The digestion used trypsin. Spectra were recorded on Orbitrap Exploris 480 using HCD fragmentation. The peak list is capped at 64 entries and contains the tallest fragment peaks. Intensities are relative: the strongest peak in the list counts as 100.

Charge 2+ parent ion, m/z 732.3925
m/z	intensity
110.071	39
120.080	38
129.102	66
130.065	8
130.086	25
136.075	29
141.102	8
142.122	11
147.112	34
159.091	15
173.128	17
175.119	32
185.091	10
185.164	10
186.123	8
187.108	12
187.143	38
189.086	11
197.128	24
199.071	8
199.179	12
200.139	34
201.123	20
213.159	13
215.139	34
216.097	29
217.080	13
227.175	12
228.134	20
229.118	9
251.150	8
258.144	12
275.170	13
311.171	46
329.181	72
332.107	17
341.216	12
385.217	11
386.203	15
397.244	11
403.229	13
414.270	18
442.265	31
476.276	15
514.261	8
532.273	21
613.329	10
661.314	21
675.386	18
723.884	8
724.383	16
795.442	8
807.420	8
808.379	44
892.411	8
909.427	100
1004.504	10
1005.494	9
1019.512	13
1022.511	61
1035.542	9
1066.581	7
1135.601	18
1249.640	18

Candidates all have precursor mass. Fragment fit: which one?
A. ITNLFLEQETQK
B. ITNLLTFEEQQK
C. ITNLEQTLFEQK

ITNLLTFEEQQK, candidate B. Matched ions (b and y): 8 for A, 13 for B and 8 for C.

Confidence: very likely, 90%
Fragment ions: 120.08 (imm(F)), 129.10 (y1-H2O), 130.09 (y1-NH3), 147.11 (y1), 187.14 (a2), 197.13 (b2-H2O), 199.18 (internal LL-CO), 200.14 (internal NL-CO), 215.14 (b2), 216.10 (internal TN), 227.18 (internal LL), 228.13 (internal NL), 258.14 (y2-NH3), 275.17 (y2), 311.17 (b3-H2O), 329.18 (b3), 341.22 (internal NLL), 385.22 (y3-H2O), 386.20 (y3-NH3), 403.23 (y3), 414.27 (a4), 442.27 (b4), 514.26 (y4-H2O), 532.27 (y4), 661.31 (y5), 723.88 (precursor-NH3²⁺), 808.38 (y6), 892.41 (y7-NH3), 909.43 (y7), 1004.50 (y8-H2O), 1005.49 (y8-NH3), 1022.51 (y8), 1135.60 (y9), 1249.64 (y10)